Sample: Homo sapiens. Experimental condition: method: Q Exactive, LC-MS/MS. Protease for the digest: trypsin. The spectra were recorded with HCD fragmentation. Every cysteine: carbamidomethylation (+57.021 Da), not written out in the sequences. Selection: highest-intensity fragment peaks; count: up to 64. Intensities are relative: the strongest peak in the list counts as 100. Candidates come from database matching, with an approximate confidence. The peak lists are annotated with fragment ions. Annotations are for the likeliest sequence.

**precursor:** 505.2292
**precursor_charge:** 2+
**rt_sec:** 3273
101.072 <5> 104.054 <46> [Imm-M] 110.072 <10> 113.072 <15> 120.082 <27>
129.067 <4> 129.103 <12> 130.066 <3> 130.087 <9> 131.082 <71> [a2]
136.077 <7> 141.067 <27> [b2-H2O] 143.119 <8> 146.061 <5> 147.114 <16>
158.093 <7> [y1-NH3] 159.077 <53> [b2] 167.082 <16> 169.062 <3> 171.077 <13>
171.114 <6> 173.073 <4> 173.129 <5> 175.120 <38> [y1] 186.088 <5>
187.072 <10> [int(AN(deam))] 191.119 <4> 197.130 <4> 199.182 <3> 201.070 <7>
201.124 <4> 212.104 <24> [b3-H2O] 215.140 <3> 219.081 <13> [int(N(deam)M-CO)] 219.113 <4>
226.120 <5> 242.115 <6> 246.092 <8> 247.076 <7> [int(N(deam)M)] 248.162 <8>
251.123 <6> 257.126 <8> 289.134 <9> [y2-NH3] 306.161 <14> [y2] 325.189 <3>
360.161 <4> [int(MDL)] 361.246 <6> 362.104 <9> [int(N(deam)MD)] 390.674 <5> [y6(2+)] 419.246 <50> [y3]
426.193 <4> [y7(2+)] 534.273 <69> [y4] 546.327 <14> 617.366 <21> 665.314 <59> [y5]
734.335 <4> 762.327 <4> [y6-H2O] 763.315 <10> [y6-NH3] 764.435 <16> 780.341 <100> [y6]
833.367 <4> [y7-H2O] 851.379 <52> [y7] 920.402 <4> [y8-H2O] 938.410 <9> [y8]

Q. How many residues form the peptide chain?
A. The peptide has 9 residues.

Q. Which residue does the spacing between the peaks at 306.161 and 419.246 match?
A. A difference of 113.085 is observed; it matches leucine or isoleucine (L/I), residue mass 113.084.

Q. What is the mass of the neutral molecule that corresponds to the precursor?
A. The neutral mass is 1008.444 Da, from (m/z − 1.00728) × 2.

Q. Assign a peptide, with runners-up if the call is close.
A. ASAN(deam)MDLMR
P(correct): 99%
Alternatives: none

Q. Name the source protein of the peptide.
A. Cytosol aminopeptidase (LAP3, P28838), residues 295 to 303.

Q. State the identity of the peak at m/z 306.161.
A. The peak at m/z 306.161 belongs to y2, i.e. the last 2 residues (MR), charge 1+.

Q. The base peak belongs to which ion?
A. The peak at m/z 780.341 is the ion y6, which here means the last 6 residues (NMDLMR), charge 1+.

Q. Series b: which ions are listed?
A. b2.